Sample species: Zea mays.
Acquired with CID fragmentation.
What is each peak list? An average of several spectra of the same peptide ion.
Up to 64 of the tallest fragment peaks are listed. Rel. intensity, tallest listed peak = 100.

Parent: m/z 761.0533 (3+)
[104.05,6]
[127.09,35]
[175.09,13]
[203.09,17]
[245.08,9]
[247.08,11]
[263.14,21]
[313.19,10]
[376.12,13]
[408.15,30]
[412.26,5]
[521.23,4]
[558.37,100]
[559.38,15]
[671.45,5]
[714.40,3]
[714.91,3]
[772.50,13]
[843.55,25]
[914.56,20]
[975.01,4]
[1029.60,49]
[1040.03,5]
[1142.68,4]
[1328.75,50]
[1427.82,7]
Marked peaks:
558.37  y5
671.45  y6 +I
772.50  y7 +T
843.55  y8 +A
914.56  y9 +A
1029.60  y10 +D
1142.68  y11 +I
1328.75  y13 +GE
1427.82  y14 +V
714.40  y14(2+)
1040.03  y19(2+)
203.09  b2 +AM
175.09  a2
245.08  int DE
313.19  int PSK
376.12  int MDE
408.15  int DEY
412.26  int PSKV
521.23  int DEYL
104.05  imm. M
559.38  y5 isotope
714.91  y14(2+) isotope
Top candidate: AMMDEYLVGEIDAATIPSKVK
Reliability: 99%
Modifications: none
Calculated mass: 2280.1382 Da
Intensity explained: 85%
Bonds covered: 10 of 20